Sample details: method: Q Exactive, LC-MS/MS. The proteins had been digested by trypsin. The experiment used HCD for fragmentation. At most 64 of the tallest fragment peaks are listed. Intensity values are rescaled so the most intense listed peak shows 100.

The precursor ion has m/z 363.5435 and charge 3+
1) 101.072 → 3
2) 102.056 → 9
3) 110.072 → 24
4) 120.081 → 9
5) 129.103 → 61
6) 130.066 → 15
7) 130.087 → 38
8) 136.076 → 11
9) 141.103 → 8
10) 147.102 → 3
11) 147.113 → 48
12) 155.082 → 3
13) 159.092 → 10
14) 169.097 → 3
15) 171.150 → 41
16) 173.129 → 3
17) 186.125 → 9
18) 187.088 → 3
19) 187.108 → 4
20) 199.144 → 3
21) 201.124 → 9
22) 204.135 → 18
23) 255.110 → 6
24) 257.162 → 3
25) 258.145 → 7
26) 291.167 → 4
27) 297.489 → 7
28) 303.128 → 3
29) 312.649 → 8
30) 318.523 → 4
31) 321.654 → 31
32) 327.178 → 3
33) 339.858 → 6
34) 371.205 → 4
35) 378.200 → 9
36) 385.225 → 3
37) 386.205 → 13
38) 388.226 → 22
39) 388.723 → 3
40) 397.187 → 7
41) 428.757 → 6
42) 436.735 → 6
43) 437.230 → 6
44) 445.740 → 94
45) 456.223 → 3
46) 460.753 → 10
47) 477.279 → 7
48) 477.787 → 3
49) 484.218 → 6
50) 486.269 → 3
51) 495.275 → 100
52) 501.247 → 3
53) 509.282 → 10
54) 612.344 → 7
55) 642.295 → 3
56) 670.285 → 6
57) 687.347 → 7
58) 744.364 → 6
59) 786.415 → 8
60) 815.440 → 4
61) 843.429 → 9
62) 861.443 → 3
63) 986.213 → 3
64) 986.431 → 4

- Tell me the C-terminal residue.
  Lysine, i.e. K.

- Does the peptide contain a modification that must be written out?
  Negative.

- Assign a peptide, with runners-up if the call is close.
  VVDRIQSSGK (confidence 99%)

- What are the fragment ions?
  {"immonium Q": 101.072, "y1-H2O+": 129.103, "y1-NH3+": 130.087, "y1+": 147.113, "a2+": 171.150, "y2-H2O+": 186.125, "y2-NH3+": 187.108, "b2+": 199.144, "y2+": 204.135, "y3+": 291.167, "internal-VDR": 371.205, "y4+": 378.200, "y7++": 388.226, "y8-H2O++": 436.735, "y8-NH3++": 437.230, "y8++": 445.740, "y9-H2O++": 486.269, "y9++": 495.275}